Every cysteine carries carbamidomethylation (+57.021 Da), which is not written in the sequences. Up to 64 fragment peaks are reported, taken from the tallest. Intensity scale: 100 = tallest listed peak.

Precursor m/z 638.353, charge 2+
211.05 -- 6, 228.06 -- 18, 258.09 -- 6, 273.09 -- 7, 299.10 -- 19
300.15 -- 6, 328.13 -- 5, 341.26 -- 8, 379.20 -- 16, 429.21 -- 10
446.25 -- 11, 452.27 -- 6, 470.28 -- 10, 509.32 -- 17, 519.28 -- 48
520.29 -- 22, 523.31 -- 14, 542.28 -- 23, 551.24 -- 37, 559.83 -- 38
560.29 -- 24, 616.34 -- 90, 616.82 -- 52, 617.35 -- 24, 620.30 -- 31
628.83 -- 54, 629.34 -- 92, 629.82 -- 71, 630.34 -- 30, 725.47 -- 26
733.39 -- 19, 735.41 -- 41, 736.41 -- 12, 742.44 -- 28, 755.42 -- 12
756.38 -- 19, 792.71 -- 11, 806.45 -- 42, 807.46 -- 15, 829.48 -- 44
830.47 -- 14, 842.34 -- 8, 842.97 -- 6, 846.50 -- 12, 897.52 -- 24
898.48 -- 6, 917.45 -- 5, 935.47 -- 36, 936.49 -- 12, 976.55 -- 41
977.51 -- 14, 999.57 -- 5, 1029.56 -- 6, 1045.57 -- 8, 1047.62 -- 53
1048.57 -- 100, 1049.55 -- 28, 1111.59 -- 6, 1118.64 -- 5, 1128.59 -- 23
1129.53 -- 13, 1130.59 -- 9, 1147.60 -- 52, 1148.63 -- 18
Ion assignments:
- y3 +MTK, 379.20
- y5 +GD, 551.24
- y7 +AL, 735.41
- y8 +A, 806.45
- y9 +E, 935.47
- y10 +L, 1048.57
- y11 +V, 1147.60
- b2 +KV, 228.06
- b3 +L, 341.26
- b4 +E, 470.28
- b7 +AAL, 725.47
- b9 +GD, 897.52
- y9-18, 917.45
- b2-17, 211.05
- b4-18, 452.27
- b5-18, 523.31
- b11-18, 1111.59
- p-18^2, 629.34
- y7+i, 736.41
- y8+i, 807.46
- b9+i, 898.48
- y9+i, 936.49
- y10+i, 1049.55
- y11+i, 1148.63
Putative peptide: KVLEAALGDMTK
Confidence in the match: near certain
Could also be: none found
Molecular formula: C55H98N14O18S; Matched intensity: 40%; Backbone bonds with an ion: 7 of 11; Source protein: Large ribosomal subunit protein uL5 (rplE, A0A1E7YQZ6); Protein positions: 49-60

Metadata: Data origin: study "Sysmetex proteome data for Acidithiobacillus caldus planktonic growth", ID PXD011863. Species: Acidithiobacillus caldus. The sample: material: planktonic cells. Cleaved with trypsin. MS instrument: LTQ Orbitrap Elite. Fragment masses are of low resolution, good to about 0.5 m/z.